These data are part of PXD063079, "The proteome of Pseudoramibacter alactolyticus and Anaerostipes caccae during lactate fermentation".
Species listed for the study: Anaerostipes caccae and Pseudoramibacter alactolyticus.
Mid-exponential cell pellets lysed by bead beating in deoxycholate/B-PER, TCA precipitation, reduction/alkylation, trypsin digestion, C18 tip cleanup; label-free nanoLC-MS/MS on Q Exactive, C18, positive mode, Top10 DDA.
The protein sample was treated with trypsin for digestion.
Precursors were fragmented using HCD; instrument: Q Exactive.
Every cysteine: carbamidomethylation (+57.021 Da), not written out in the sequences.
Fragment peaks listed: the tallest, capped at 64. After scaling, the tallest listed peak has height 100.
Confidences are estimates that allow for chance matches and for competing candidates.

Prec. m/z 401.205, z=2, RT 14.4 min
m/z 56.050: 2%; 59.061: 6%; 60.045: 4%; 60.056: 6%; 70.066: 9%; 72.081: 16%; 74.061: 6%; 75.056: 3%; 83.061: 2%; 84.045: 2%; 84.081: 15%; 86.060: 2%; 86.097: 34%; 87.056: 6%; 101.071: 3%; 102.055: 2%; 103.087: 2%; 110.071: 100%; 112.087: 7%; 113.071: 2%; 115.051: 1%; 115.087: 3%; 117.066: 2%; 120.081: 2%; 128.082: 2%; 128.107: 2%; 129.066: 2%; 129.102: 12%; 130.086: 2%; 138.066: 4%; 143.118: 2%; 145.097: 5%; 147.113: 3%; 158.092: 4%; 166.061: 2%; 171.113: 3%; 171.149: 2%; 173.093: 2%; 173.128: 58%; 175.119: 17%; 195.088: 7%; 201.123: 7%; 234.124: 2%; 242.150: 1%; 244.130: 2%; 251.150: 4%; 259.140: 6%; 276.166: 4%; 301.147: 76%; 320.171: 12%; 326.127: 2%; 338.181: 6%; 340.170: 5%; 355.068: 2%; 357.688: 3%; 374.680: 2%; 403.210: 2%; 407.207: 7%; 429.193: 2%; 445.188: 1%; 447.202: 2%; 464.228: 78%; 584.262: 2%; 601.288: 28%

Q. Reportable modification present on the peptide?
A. No modification to report.

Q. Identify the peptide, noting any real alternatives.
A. SLHGMTR (confident)

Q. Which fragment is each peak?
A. [(110.071, "imm H"), (464.228, "y4"), (301.147, "y5^2"), (173.128, "a2"), (86.097, "imm L/I"), (601.288, "y5"), (175.119, "y1"), (320.171, "b3-H2O"), (112.087, "imm R-NH3"), (195.088, "HG internal"), (407.207, "y3"), (201.123, "b2"), (259.140, "y2-NH3"), (74.061, "imm T"), (338.181, "b3"), (251.150, "LH internal"), (60.045, "a1"), (158.092, "y1-NH3"), (276.166, "y2"), (357.688, "y6^2"), (584.262, "y5-NH3"), (326.127, "HGM internal"), (447.202, "y4-NH3")]

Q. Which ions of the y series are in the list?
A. y1, y2, y3, y4, y5 and y6.

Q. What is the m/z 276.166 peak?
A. m/z 276.166 is due to y2, that is, the last 2 residues (TR), charge 1+.